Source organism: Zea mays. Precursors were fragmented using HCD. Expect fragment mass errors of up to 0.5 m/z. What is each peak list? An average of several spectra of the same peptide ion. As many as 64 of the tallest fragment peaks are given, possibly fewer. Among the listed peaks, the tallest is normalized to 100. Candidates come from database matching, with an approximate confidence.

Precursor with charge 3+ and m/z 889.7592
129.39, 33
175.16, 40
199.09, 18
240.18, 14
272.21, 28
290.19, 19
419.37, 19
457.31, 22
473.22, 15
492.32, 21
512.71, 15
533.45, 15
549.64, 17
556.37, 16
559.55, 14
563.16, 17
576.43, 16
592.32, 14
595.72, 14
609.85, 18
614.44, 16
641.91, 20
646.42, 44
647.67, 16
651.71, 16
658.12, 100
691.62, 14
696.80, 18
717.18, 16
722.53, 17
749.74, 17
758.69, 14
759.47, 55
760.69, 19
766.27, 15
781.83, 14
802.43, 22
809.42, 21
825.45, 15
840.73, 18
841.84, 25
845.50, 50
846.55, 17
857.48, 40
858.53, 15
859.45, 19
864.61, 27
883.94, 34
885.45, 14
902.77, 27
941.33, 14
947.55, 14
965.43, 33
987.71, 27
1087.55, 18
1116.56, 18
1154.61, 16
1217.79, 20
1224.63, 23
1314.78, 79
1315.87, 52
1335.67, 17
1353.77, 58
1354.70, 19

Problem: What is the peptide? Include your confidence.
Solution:
1. KESFQEDTSTAEPTEEVIKVEDR	99%

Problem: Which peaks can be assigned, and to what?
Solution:
m/z 175.16: y1
m/z 240.18: b2-H2O
m/z 272.21: y2-H2O
m/z 290.19: y2
m/z 419.37: y3
m/z 492.32: b4
m/z 646.42: y5
m/z 658.12: y11^2
m/z 722.53: y12^2
m/z 759.47: y6
m/z 858.53: y7
m/z 883.94: parent-H2O^3
m/z 902.77: y16^2
m/z 947.55: b8-H2O
m/z 965.43: b8
m/z 987.71: y8
m/z 1217.79: y10
m/z 1224.63: b11
m/z 1314.78: y11
m/z 1315.87: y11 13C
m/z 1335.67: b12-H2O
m/z 1353.77: b12
m/z 1354.70: b12 13C

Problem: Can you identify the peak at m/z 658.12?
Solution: Identity of m/z 658.12: y11^2 - the last 11 residues (PTEEVIKVEDR), charge 2+.

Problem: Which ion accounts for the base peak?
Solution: Ion: y11^2. m/z: 658.12. Corresponds to the last 11 residues (PTEEVIKVEDR), charge 2+.